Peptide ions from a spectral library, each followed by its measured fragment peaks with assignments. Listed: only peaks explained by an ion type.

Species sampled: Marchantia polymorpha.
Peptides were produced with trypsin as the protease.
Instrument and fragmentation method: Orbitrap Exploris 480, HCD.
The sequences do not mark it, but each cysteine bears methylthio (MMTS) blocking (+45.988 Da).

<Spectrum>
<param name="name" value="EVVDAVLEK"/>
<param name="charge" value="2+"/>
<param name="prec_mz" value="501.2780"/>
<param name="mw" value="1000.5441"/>
<ions>
<pt mz="129.102" rel_int="61" assignment="y1-H2O"/>
<pt mz="130.086" rel_int="15" assignment="y1-NH3"/>
<pt mz="143.118" rel_int="4" assignment="int. AV-CO"/>
<pt mz="147.113" rel_int="32" assignment="y1"/>
<pt mz="171.112" rel_int="6" assignment="int. AV"/>
<pt mz="187.071" rel_int="8" assignment="int. DA"/>
<pt mz="187.108" rel_int="5" assignment="int. VD-CO"/>
<pt mz="201.123" rel_int="100" assignment="a2"/>
<pt mz="211.107" rel_int="14" assignment="b2-H2O"/>
<pt mz="213.159" rel_int="4" assignment="int. VL"/>
<pt mz="215.102" rel_int="19" assignment="int. VD"/>
<pt mz="229.118" rel_int="21" assignment="b2"/>
<pt mz="243.133" rel_int="7" assignment="int. LE"/>
<pt mz="258.145" rel_int="20" assignment="y2-H2O"/>
<pt mz="276.155" rel_int="26" assignment="y2"/>
<pt mz="284.196" rel_int="4" assignment="int. AVL"/>
<pt mz="286.139" rel_int="45" assignment="int. VDA"/>
<pt mz="310.176" rel_int="6" assignment="b3-H2O"/>
<pt mz="342.202" rel_int="3" assignment="int. VLE"/>
<pt mz="385.208" rel_int="13" assignment="int. VVDA"/>
<pt mz="389.239" rel_int="41" assignment="y3"/>
<pt mz="399.223" rel_int="14" assignment="int. DAVL"/>
<pt mz="413.239" rel_int="17" assignment="int. AVLE"/>
<pt mz="425.202" rel_int="13" assignment="b4-H2O"/>
<pt mz="470.296" rel_int="3" assignment="y4-H2O"/>
<pt mz="488.307" rel_int="17" assignment="y4"/>
<pt mz="496.240" rel_int="6" assignment="b5-H2O"/>
<pt mz="541.333" rel_int="4" assignment="y5-H2O"/>
<pt mz="559.344" rel_int="35" assignment="y5"/>
<pt mz="656.357" rel_int="4" assignment="y6-H2O"/>
<pt mz="674.370" rel_int="79" assignment="y6"/>
<pt mz="773.439" rel_int="51" assignment="y7"/>
</ions>
</Spectrum>
Assignment confidence: confident